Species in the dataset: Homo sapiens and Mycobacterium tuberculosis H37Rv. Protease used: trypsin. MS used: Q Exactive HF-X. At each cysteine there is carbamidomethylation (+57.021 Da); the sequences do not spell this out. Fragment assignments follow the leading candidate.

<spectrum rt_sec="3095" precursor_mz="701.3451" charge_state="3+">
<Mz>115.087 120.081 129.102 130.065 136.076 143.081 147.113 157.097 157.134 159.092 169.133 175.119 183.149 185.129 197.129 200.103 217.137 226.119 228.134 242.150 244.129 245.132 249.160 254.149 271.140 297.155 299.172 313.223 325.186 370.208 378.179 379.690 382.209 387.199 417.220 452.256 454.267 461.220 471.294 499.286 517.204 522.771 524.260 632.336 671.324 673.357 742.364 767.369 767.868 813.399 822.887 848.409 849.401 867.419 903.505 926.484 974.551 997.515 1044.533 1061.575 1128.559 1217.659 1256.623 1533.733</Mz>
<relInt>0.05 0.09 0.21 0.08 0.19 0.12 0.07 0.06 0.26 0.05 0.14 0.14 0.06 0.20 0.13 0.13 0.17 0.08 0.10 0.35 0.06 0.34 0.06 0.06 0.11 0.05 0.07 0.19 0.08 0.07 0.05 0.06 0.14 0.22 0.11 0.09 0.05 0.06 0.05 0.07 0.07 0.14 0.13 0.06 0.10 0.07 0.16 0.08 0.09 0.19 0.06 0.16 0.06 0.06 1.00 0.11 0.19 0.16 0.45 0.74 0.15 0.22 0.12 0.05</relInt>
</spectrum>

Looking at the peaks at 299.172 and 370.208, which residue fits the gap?
Gap: 71.036 | Match: alanine (A) | Residue mass: 71.037

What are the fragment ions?
y1 +R = 175.12; y3 +PD = 387.20; y4 +H = 524.26; y5 +F = 671.32; y6 +A = 742.36; y7 +A = 813.40; y8 +L = 926.48; y9 +A = 997.52; y10 +M = 1128.56; y12 +GA = 1256.62; y15 +GGY = 1533.73; y15(2+) = 767.37; b2 +AA = 143.08; b3 +V = 242.15; b4 +G = 299.17; b5 +A = 370.21; y16-NH3(2+) = 822.89; a2 = 115.09; GAA internal = 200.10; AVG internal = 228.13; AAQ internal = 271.14; Imm-F = 120.08; Imm-Y = 136.08; y15(2+)+i = 767.87

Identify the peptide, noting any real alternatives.
AAVGAAQGGYGAMALAAFHPDR
Assignment confidence: confident
Other possibilities: n/a